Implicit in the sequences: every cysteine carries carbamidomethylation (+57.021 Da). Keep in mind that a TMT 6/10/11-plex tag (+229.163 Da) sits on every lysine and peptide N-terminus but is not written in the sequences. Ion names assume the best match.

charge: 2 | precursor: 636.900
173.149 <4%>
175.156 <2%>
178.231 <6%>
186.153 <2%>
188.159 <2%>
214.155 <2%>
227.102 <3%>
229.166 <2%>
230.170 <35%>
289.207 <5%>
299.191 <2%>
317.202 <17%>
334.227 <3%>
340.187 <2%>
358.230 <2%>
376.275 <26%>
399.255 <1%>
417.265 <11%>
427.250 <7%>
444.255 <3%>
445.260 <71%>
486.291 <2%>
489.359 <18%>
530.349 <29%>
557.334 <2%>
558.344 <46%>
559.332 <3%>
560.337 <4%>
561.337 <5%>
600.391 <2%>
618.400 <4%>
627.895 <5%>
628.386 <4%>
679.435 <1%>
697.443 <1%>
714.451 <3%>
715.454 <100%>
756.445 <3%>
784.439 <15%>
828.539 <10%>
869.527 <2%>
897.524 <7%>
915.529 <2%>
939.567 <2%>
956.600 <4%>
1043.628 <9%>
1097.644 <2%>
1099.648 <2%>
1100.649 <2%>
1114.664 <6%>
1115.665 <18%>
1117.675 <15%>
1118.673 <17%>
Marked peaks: 376.275 y1, 489.359 y2, 618.400 y3, 715.454 y4, 358.230 y4²⁺, 828.539 y5, 956.600 y6, 317.202 b1, 445.260 b2, 558.344 b3, 784.439 b5, 897.524 b6, 600.391 y3-H2O, 697.443 y4-H2O, 939.567 y6-NH3, 427.250 b2-H2O, 289.207 a1, 417.265 a2, 530.349 a3, 756.445 a5, 869.527 a6, 627.895 prec-H2O²⁺, 628.386 prec-NH3²⁺, 227.102 internal PE, 340.187 internal IPE, 230.170 tag ion
What it could be:
* SQIPEIK (very strong)
PTMs: only the fixed ones
Calculated monoisotopic mass: 1271.7855 Da
Cleavages seen: 6 of 6
Neutral mass: 1271.785 Da

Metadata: In terms of species, the sample is from Rattus norvegicus. Digestion enzyme: trypsin. For these measurements the instrument was Q Exactive and fragmentation was done by HCD.